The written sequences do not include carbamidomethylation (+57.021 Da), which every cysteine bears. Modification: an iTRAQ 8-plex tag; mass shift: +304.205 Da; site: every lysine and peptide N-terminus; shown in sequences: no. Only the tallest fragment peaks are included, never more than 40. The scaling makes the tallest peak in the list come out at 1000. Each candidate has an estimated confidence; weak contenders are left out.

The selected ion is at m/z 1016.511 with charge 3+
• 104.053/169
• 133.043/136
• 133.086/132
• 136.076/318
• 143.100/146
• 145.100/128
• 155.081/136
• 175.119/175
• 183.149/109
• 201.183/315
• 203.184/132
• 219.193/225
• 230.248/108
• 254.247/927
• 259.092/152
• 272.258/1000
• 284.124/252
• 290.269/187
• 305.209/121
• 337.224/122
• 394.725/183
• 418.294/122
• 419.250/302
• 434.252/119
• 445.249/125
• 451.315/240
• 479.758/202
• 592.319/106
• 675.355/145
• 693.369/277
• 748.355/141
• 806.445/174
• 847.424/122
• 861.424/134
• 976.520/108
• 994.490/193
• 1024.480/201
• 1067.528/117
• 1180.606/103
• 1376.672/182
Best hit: ESATITCLVTGFSPADVFVQWMQR (prob. 0.90)
PTMs: only the fixed ones
Molecular formula: C129[13C]7H211N34[15N]O40S2
Explained intensity: 31%
Bonds covered: 11 of 23
Residues whose order the peaks leave open: S2-A3, T6-C7, V9-S13, P14-V17, Q20-Q23
Fragment assignments:
693.369	b_4
284.124	int PAD
994.490	y_7
1376.672	y_11
175.119	y_1
806.445	b_5
104.053	imm(M)
675.355	b_4-H2O
748.355	y_5
133.043	imm(C(cam))
847.424	y_6
305.209	cleaved tag
434.252	b_1
1067.528	b_7
592.319	b_3
1180.606	b_8

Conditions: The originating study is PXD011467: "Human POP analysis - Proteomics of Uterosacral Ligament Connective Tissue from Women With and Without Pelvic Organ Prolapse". The sample derives from Homo sapiens. Proteins were digested with trypsin. The instrument was Q Exactive.